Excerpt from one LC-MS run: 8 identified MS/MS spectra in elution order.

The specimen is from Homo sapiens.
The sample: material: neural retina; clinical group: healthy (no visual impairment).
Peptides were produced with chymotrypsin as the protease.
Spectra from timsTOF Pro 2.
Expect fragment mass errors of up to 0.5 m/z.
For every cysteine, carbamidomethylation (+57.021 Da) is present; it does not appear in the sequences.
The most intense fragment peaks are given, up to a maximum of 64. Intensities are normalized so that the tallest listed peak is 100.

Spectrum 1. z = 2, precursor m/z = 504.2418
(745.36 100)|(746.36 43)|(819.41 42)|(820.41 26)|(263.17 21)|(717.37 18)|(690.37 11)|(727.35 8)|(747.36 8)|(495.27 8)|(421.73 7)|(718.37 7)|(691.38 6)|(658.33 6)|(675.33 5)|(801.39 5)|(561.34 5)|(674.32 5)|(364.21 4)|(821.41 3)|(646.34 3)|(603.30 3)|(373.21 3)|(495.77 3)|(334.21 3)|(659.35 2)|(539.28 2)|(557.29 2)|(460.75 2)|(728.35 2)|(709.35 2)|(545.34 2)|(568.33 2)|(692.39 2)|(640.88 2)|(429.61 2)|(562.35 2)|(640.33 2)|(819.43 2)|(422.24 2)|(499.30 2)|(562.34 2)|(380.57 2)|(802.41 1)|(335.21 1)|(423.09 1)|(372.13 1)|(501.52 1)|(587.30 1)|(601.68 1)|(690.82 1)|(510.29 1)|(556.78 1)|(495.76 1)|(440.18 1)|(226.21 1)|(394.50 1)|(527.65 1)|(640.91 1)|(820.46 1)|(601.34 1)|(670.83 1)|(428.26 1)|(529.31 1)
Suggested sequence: STEERAAPF - 0.99
Ion assignments:
(745.36 100) b_7|(746.36 43) b_7 isotope|(819.41 42) y_7|(820.41 26) ?|(263.17 21) y_2|(717.37 18) a_7|(690.37 11) y_6|(727.35 8) b_7-H2O|(747.36 8) ?|(495.27 8) precursor-H2O(2+)|(421.73 7) ?|(718.37 7) ?|(691.38 6) ?|(658.33 6) ?|(675.33 5) ?|(801.39 5) y_7-H2O|(561.34 5) y_5|(674.32 5) b_6|(364.21 4) ?|(821.41 3) ?|(646.34 3) a_6|(603.30 3) b_5|(373.21 3) ?|(495.77 3) ?|(334.21 3) y_3|(659.35 2) ?|(539.28 2) ?|(557.29 2) ?|(460.75 2) ?|(728.35 2) ?|(709.35 2) ?|(545.34 2) ?|(568.33 2) ?|(692.39 2) ?|(640.88 2) ?|(429.61 2) ?|(562.35 2) ?|(640.33 2) ?|(819.43 2) ?|(422.24 2) ?|(499.30 2) ?|(562.34 2) y_5 isotope|(380.57 2) ?|(802.41 1) ?|(335.21 1) ?|(423.09 1) ?|(372.13 1) ?|(501.52 1) ?|(587.30 1) ?|(601.68 1) ?|(690.82 1) ?|(510.29 1) ?|(556.78 1) ?|(495.76 1) ?|(440.18 1) ?|(226.21 1) ?|(394.50 1) ?|(527.65 1) ?|(640.91 1) ?|(820.46 1) ?|(601.34 1) ?|(670.83 1) ?|(428.26 1) ?|(529.31 1) ?

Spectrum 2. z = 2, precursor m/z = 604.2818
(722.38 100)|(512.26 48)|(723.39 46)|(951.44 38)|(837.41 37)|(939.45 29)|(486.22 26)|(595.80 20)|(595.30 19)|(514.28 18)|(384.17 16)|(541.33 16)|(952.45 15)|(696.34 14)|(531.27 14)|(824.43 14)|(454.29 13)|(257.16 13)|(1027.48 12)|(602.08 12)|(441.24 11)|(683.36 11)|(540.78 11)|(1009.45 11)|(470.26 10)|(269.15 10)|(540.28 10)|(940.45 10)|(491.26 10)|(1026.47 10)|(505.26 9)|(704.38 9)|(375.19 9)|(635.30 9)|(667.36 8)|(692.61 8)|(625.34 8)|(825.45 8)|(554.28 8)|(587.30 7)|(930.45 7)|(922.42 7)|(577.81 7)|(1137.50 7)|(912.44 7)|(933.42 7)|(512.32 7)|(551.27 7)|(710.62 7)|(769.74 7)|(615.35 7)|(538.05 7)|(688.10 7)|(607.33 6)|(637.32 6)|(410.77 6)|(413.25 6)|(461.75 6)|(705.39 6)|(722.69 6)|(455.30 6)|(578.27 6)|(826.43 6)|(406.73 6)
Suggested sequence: AGQNDPLKDSY - 0.99
Ion assignments:
(722.38 100) y_6|(512.26 48) y_4|(723.39 46) ?|(951.44 38) y_8|(837.41 37) y_7|(939.45 29) b_9|(486.22 26) b_5|(595.80 20) ?|(595.30 19) precursor-H2O(2+)|(514.28 18) ?|(384.17 16) y_3|(541.33 16) ?|(952.45 15) y_8 isotope|(696.34 14) b_7|(531.27 14) ?|(824.43 14) b_8|(454.29 13) ?|(257.16 13) b_3|(1027.48 12) ?|(602.08 12) ?|(441.24 11) ?|(683.36 11) ?|(540.78 11) ?|(1009.45 11) b_10-NH3|(470.26 10) b_9(2+)|(269.15 10) y_2|(540.28 10) y_9(2+)|(940.45 10) b_9 isotope|(491.26 10) ?|(1026.47 10) b_10|(505.26 9) ?|(704.38 9) y_6-H2O|(375.19 9) ?|(635.30 9) ?|(667.36 8) ?|(692.61 8) ?|(625.34 8) y_5|(825.45 8) b_8 isotope|(554.28 8) ?|(587.30 7) ?|(930.45 7) ?|(922.42 7) b_9-NH3|(577.81 7) ?|(1137.50 7) ?|(912.44 7) ?|(933.42 7) y_8-H2O|(512.32 7) ?|(551.27 7) ?|(710.62 7) ?|(769.74 7) ?|(615.35 7) ?|(538.05 7) ?|(688.10 7) ?|(607.33 6) y_5-H2O|(637.32 6) ?|(410.77 6) ?|(413.25 6) ?|(461.75 6) ?|(705.39 6) ?|(722.69 6) ?|(455.30 6) ?|(578.27 6) ?|(826.43 6) ?|(406.73 6) ?

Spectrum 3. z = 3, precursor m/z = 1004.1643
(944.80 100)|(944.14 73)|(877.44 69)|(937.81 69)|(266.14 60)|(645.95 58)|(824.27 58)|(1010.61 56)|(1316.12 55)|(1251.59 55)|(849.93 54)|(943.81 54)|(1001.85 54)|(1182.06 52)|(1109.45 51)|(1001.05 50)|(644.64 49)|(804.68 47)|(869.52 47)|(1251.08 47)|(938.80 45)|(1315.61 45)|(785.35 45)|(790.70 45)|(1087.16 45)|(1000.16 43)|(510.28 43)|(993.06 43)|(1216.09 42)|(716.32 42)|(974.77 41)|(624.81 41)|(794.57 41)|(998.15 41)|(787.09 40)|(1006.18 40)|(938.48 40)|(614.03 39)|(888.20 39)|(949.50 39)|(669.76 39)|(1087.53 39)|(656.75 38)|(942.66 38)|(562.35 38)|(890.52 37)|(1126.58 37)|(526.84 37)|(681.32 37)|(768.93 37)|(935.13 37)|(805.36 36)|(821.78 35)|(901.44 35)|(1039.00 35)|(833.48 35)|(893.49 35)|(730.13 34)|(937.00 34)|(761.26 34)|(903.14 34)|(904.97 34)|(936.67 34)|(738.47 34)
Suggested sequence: IKRAEVNGLAAQGKYEGSGEDGGAAAQSLY - 0.90
Ion assignments:
(944.80 100) y_19(2+)|(944.14 73) ?|(877.44 69) ?|(937.81 69) ?|(266.14 60) ?|(645.95 58) ?|(824.27 58) ?|(1010.61 56) ?|(1316.12 55) ?|(1251.59 55) ?|(849.93 54) ?|(943.81 54) ?|(1001.85 54) ?|(1182.06 52) ?|(1109.45 51) ?|(1001.05 50) ?|(644.64 49) ?|(804.68 47) ?|(869.52 47) ?|(1251.08 47) b_26(2+)|(938.80 45) ?|(1315.61 45) b_27(2+)|(785.35 45) ?|(790.70 45) ?|(1087.16 45) ?|(1000.16 43) ?|(510.28 43) y_4|(993.06 43) ?|(1216.09 42) b_25(2+)|(716.32 42) ?|(974.77 41) ?|(624.81 41) ?|(794.57 41) ?|(998.15 41) ?|(787.09 40) ?|(1006.18 40) ?|(938.48 40) ?|(614.03 39) ?|(888.20 39) ?|(949.50 39) ?|(669.76 39) ?|(1087.53 39) b_21(2+)|(656.75 38) ?|(942.66 38) ?|(562.35 38) b_11(2+)|(890.52 37) ?|(1126.58 37) ?|(526.84 37) b_10(2+)|(681.32 37) ?|(768.93 37) ?|(935.13 37) ?|(805.36 36) ?|(821.78 35) ?|(901.44 35) ?|(1039.00 35) ?|(833.48 35) ?|(893.49 35) b_17(2+)|(730.13 34) ?|(937.00 34) b_18(2+)|(761.26 34) ?|(903.14 34) ?|(904.97 34) ?|(936.67 34) ?|(738.47 34) ?

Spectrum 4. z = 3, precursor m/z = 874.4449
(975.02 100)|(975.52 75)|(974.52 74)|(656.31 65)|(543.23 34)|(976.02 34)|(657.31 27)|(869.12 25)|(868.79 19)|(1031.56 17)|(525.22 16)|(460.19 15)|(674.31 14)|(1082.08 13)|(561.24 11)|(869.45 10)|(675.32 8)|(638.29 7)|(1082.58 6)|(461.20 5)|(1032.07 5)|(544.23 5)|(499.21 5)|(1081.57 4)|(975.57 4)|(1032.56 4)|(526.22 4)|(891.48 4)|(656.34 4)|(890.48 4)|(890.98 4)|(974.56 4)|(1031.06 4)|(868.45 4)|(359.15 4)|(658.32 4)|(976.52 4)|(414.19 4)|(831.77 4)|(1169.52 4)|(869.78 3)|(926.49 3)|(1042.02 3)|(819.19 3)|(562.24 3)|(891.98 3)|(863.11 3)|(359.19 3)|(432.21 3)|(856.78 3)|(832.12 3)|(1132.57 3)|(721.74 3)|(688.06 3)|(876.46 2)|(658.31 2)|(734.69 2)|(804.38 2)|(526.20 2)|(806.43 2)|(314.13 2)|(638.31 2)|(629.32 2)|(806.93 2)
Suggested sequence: [+42.0106]-SDNTTLPAPASNQGPTTPRKGPPKF - 0.90
Ion assignments:
(975.02 100) ?|(975.52 75) ?|(974.52 74) y_19(2+)|(656.31 65) b_6-H2O or y_6-NH3|(543.23 34) b_5-H2O|(976.02 34) ?|(657.31 27) ?|(869.12 25) ?|(868.79 19) precursor-H2O(3+)|(1031.56 17) y_20(2+)|(525.22 16) ?|(460.19 15) b_4|(674.31 14) b_6|(1082.08 13) y_21(2+)|(561.24 11) b_5|(869.45 10) ?|(675.32 8) b_6 isotope|(638.29 7) ?|(1082.58 6) ?|(461.20 5) b_4 isotope|(1032.07 5) ?|(544.23 5) ?|(499.21 5) ?|(1081.57 4) ?|(975.57 4) ?|(1032.56 4) ?|(526.22 4) ?|(891.48 4) ?|(656.34 4) ?|(890.48 4) y_17(2+)|(890.98 4) ?|(974.56 4) ?|(1031.06 4) ?|(868.45 4) ?|(359.15 4) b_3|(658.32 4) ?|(976.52 4) ?|(414.19 4) ?|(831.77 4) ?|(1169.52 4) ?|(869.78 3) ?|(926.49 3) ?|(1042.02 3) ?|(819.19 3) ?|(562.24 3) b_5 isotope|(891.98 3) ?|(863.11 3) ?|(359.19 3) ?|(432.21 3) ?|(856.78 3) ?|(832.12 3) ?|(1132.57 3) ?|(721.74 3) ?|(688.06 3) ?|(876.46 2) ?|(658.31 2) ?|(734.69 2) ?|(804.38 2) ?|(526.20 2) ?|(806.43 2) y_15(2+)|(314.13 2) ?|(638.31 2) ?|(629.32 2) ?|(806.93 2) ?

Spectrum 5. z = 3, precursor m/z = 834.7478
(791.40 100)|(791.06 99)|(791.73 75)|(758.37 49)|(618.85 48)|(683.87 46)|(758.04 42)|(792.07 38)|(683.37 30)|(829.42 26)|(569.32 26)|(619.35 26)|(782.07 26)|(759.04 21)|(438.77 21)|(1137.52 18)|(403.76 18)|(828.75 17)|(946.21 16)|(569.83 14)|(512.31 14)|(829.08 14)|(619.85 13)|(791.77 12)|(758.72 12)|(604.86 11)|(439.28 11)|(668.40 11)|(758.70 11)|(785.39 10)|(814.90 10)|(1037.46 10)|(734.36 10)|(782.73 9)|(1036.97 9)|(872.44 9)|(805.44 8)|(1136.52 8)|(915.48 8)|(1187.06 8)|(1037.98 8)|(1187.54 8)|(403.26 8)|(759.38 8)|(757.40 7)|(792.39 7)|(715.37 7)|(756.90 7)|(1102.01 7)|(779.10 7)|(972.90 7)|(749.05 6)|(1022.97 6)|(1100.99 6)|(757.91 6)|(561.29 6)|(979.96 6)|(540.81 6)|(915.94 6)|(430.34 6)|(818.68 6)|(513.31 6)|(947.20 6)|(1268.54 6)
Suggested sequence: RILNNGHAFNVEFDDSQDKAVL - 0.99
Ion assignments:
(791.40 100) b_21(3+)|(791.06 99) ?|(791.73 75) ?|(758.37 49) b_20(3+)|(618.85 48) b_11(2+)|(683.87 46) ?|(758.04 42) ?|(792.07 38) ?|(683.37 30) y_12(2+) or b_12(2+)|(829.42 26) ?|(569.32 26) b_10(2+) or y_10(2+)|(619.35 26) ?|(782.07 26) ?|(759.04 21) ?|(438.77 21) ?|(1137.52 18) y_10 or b_10|(403.76 18) ?|(828.75 17) precursor-H2O(3+)|(946.21 16) ?|(569.83 14) ?|(512.31 14) b_9(2+)|(829.08 14) ?|(619.85 13) ?|(791.77 12) ?|(758.72 12) ?|(604.86 11) ?|(439.28 11) ?|(668.40 11) b_6|(758.70 11) ?|(785.39 10) ?|(814.90 10) b_14(2+)|(1037.46 10) b_18(2+)|(734.36 10) ?|(782.73 9) y_21(3+)|(1036.97 9) ?|(872.44 9) ?|(805.44 8) b_7|(1136.52 8) b_20(2+)|(915.48 8) b_16(2+)|(1187.06 8) ?|(1037.98 8) ?|(1187.54 8) ?|(403.26 8) b_7(2+)|(759.38 8) ?|(757.40 7) ?|(792.39 7) ?|(715.37 7) ?|(756.90 7) b_13(2+)|(1102.01 7) ?|(779.10 7) ?|(972.90 7) ?|(749.05 6) ?|(1022.97 6) ?|(1100.99 6) b_19(2+)|(757.91 6) ?|(561.29 6) ?|(979.96 6) ?|(540.81 6) ?|(915.94 6) ?|(430.34 6) y_4|(818.68 6) ?|(513.31 6) ?|(947.20 6) ?|(1268.54 6) ?

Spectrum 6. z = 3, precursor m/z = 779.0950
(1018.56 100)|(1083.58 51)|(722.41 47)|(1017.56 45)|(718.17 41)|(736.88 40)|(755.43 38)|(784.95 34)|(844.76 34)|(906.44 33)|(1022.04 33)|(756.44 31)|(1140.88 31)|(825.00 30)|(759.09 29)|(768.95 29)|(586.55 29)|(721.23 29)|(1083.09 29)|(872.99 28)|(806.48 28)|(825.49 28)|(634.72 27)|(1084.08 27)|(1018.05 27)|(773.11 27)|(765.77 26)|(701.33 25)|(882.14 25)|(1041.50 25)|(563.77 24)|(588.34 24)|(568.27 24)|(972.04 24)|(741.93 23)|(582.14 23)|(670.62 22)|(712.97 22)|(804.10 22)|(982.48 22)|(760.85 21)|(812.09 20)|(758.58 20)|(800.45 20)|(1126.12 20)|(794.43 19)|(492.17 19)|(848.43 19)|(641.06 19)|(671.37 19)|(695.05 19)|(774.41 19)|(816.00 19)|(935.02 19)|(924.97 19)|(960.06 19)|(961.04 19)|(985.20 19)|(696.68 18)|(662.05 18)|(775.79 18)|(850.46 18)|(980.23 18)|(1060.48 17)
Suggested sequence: AVMDGNVITAKRTAAVSAIATKF - 0.90
Ion assignments:
(1018.56 100) ?|(1083.58 51) y_21(2+)|(722.41 47) y_21(3+)|(1017.56 45) y_20(2+)|(718.17 41) y_14(2+)|(736.88 40) ?|(755.43 38) y_22(3+)|(784.95 34) ?|(844.76 34) ?|(906.44 33) ?|(1022.04 33) b_21(2+)|(756.44 31) ?|(1140.88 31) ?|(825.00 30) y_16(2+)|(759.09 29) ?|(768.95 29) ?|(586.55 29) ?|(721.23 29) ?|(1083.09 29) ?|(872.99 28) ?|(806.48 28) ?|(825.49 28) ?|(634.72 27) ?|(1084.08 27) ?|(1018.05 27) ?|(773.11 27) ?|(765.77 26) ?|(701.33 25) ?|(882.14 25) ?|(1041.50 25) ?|(563.77 24) ?|(588.34 24) b_6|(568.27 24) ?|(972.04 24) ?|(741.93 23) ?|(582.14 23) ?|(670.62 22) ?|(712.97 22) ?|(804.10 22) ?|(982.48 22) ?|(760.85 21) ?|(812.09 20) ?|(758.58 20) ?|(800.45 20) b_8|(1126.12 20) ?|(794.43 19) ?|(492.17 19) ?|(848.43 19) ?|(641.06 19) ?|(671.37 19) ?|(695.05 19) ?|(774.41 19) ?|(816.00 19) ?|(935.02 19) ?|(924.97 19) ?|(960.06 19) y_19(2+)|(961.04 19) ?|(985.20 19) ?|(696.68 18) ?|(662.05 18) ?|(775.79 18) ?|(850.46 18) ?|(980.23 18) ?|(1060.48 17) ?

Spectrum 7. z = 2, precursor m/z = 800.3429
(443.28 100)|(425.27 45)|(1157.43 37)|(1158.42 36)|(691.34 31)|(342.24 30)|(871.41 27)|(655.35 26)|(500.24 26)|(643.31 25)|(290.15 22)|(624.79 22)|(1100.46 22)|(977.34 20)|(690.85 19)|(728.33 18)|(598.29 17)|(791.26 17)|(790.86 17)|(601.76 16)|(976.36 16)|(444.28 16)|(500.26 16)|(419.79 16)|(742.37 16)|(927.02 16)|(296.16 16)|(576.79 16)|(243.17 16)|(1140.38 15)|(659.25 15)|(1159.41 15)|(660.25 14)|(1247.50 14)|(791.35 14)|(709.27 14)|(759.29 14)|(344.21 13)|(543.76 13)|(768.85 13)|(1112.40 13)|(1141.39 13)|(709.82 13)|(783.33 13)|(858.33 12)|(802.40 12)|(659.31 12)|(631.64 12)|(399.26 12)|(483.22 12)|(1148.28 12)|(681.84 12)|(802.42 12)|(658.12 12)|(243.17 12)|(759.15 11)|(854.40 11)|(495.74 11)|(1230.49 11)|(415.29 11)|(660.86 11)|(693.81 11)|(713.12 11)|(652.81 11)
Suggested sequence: LEVTPDSENDFGNY - 0.99
Ion assignments:
(443.28 100) b_4|(425.27 45) b_4-H2O|(1157.43 37) y_10|(1158.42 36) ?|(691.34 31) ?|(342.24 30) b_3|(871.41 27) b_8|(655.35 26) b_6|(500.24 26) y_4|(643.31 25) ?|(290.15 22) ?|(624.79 22) ?|(1100.46 22) b_10|(977.34 20) ?|(690.85 19) ?|(728.33 18) ?|(598.29 17) ?|(791.26 17) precursor-H2O(2+)|(790.86 17) ?|(601.76 16) ?|(976.36 16) ?|(444.28 16) b_4 isotope|(500.26 16) ?|(419.79 16) ?|(742.37 16) b_7|(927.02 16) ?|(296.16 16) y_2|(576.79 16) ?|(243.17 16) b_2|(1140.38 15) y_10-NH3|(659.25 15) ?|(1159.41 15) ?|(660.25 14) ?|(1247.50 14) b_11|(791.35 14) ?|(709.27 14) ?|(759.29 14) ?|(344.21 13) ?|(543.76 13) ?|(768.85 13) ?|(1112.40 13) ?|(1141.39 13) y_10-NH3 isotope|(709.82 13) ?|(783.33 13) ?|(858.33 12) y_7|(802.40 12) ?|(659.31 12) ?|(631.64 12) ?|(399.26 12) ?|(483.22 12) y_4-NH3|(1148.28 12) ?|(681.84 12) ?|(802.42 12) ?|(658.12 12) ?|(243.17 12) ?|(759.15 11) ?|(854.40 11) ?|(495.74 11) ?|(1230.49 11) b_11-NH3|(415.29 11) a_4|(660.86 11) ?|(693.81 11) ?|(713.12 11) ?|(652.81 11) ?

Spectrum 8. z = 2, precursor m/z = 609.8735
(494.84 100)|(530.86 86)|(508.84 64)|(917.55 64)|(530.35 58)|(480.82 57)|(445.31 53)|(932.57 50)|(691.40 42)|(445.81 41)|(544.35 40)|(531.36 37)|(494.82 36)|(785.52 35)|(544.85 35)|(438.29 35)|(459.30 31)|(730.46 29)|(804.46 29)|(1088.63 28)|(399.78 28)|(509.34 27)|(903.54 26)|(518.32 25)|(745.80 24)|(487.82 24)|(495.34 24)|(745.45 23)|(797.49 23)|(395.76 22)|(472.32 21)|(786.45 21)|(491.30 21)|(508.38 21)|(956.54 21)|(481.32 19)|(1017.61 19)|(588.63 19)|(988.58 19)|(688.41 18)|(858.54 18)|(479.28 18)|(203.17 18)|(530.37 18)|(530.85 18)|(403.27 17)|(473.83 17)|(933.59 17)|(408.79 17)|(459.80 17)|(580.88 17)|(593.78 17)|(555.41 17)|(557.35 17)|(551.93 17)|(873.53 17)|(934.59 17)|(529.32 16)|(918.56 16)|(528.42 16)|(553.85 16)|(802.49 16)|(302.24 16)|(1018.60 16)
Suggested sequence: TGKFEKLIVAL - 0.99
Ion assignments:
(494.84 100) ?|(530.86 86) y_9(2+)|(508.84 64) b_9(2+)|(917.55 64) b_8|(530.35 58) ?|(480.82 57) ?|(445.31 53) ?|(932.57 50) y_8|(691.40 42) b_6|(445.81 41) ?|(544.35 40) b_10(2+)|(531.36 37) ?|(494.82 36) ?|(785.52 35) y_7|(544.85 35) ?|(438.29 35) ?|(459.30 31) b_8(2+)|(730.46 29) ?|(804.46 29) b_7|(1088.63 28) ?|(399.78 28) ?|(509.34 27) ?|(903.54 26) ?|(518.32 25) ?|(745.80 24) ?|(487.82 24) ?|(495.34 24) ?|(745.45 23) ?|(797.49 23) ?|(395.76 22) ?|(472.32 21) ?|(786.45 21) ?|(491.30 21) ?|(508.38 21) ?|(956.54 21) ?|(481.32 19) ?|(1017.61 19) ?|(588.63 19) ?|(988.58 19) a_9|(688.41 18) ?|(858.54 18) ?|(479.28 18) ?|(203.17 18) y_2|(530.37 18) ?|(530.85 18) ?|(403.27 17) ?|(473.83 17) ?|(933.59 17) y_8 isotope|(408.79 17) ?|(459.80 17) ?|(580.88 17) ?|(593.78 17) ?|(555.41 17) ?|(557.35 17) ?|(551.93 17) ?|(873.53 17) ?|(934.59 17) ?|(529.32 16) ?|(918.56 16) b_8 isotope|(528.42 16) y_5|(553.85 16) ?|(802.49 16) ?|(302.24 16) y_3|(1018.60 16) ?